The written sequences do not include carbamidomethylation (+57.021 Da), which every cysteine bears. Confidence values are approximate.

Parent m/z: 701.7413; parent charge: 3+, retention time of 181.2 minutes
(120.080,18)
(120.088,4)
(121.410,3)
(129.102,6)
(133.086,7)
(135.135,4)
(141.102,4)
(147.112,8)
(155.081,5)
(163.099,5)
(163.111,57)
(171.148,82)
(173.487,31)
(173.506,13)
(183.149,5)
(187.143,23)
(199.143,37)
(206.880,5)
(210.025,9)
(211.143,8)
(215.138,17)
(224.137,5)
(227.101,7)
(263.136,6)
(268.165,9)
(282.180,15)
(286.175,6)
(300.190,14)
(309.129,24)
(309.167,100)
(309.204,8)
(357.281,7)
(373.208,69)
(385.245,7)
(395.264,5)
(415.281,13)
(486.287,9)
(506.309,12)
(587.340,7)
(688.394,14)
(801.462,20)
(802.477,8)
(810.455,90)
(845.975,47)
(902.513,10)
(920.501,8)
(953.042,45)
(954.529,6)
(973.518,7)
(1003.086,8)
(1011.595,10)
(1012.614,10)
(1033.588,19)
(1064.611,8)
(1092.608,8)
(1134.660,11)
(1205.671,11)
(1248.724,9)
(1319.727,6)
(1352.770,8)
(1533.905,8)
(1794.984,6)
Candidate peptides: no confident match
Precursor neutral mass: 2102.202 Da

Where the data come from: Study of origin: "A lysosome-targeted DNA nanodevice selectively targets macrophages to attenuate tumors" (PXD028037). The sample was prepared from Mus musculus. The enzyme used for digestion was trypsin. Note that the data were acquired on Orbitrap Fusion Lumos with HCD fragmentation.